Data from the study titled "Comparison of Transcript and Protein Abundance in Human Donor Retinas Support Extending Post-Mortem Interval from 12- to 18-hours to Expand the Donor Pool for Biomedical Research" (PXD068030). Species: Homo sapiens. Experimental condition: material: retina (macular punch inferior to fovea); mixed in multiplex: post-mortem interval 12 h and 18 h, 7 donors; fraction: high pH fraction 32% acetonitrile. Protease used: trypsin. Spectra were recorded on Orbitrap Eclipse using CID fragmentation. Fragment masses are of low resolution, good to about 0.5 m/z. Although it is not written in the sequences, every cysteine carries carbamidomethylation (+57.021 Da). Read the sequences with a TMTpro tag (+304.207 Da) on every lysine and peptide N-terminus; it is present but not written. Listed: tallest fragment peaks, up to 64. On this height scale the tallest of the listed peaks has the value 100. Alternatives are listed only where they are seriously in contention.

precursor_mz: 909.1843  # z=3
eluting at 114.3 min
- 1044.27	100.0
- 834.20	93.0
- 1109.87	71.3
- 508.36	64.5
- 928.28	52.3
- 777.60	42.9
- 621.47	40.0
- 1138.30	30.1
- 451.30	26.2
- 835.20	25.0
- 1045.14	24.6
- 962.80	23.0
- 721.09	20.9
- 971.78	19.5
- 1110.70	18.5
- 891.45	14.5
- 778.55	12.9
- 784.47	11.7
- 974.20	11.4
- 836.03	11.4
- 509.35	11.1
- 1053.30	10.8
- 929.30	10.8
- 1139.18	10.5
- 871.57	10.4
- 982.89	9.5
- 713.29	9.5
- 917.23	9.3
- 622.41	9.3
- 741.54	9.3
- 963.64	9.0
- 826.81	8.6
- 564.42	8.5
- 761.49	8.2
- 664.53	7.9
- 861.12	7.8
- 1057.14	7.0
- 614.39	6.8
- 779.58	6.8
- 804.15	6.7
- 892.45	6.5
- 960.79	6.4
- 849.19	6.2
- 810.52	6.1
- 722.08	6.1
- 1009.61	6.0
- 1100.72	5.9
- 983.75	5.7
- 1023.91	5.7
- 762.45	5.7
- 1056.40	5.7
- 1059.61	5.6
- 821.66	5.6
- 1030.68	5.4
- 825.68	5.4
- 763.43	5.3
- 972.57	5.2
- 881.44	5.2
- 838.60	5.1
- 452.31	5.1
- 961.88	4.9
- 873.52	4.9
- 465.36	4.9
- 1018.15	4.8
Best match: TLLEGPDPAELLLMGSYLGK
Posterior probability: 0.90
Other possibilities: none
Modifications: only the fixed ones
Molecular formula: C112[13C]14H207N23[15N]4O36S
Calculated monoisotopic mass: 2724.5269 Da
Matched intensity: 66%
Measured neutral mass: 2724.531 Da
Explained peaks: 451.30 = y1; 508.36 = y2; 621.47 = y3; 784.47 = y4; 871.57 = y5; 1059.61 = y7; 761.49 = b4; 1030.68 = b7; 564.42 = b8(2+); 664.53 = b10(2+); 721.09 = b11(2+); 777.60 = b12(2+); 834.20 = b13(2+); 928.28 = b15(2+); 971.78 = b16(2+); 1053.30 = b17(2+); 1109.87 = b18(2+); 1138.30 = b19(2+); 974.20 = y16-18(2+); 614.39 = b3-18; 1044.27 = b17-18(2+); 452.31 = y1 iso1; 509.35 = y2 iso1; 622.41 = y3 iso1